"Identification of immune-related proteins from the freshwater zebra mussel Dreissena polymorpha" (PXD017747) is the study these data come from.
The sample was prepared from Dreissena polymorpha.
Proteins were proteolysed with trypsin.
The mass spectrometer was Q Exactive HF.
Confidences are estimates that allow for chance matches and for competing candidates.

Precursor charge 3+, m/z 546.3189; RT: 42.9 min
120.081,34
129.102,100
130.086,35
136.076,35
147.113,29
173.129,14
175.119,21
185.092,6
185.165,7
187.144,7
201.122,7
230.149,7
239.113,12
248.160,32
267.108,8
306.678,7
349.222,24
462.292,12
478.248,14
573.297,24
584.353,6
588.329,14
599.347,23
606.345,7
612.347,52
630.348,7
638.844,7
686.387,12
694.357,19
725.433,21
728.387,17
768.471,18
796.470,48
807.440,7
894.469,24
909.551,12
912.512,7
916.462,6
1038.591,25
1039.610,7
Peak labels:
129.10 y1-H2O
130.09 y1-NH3
147.11 y1
185.17 a2
230.15 y2-H2O
239.11 int HT
248.16 y2
267.11 int EH
306.68 b5++
462.29 y4
584.35 a5
588.33 b10++
599.35 y5
612.35 b5
630.35 b11-NH3++
638.84 b11++
686.39 b12-H2O++
725.43 b6
728.39 y6
768.47 a7
796.47 b7
909.55 b8
912.51 y8
1038.59 b9
Match: VLRNELALEHTLTK - 0.99
Mods: none | Calculated mass: 1635.9308 Da | Precursor error: +2.5 ppm | Explained intensity: 67% | Bonds covered: 9 of 13 | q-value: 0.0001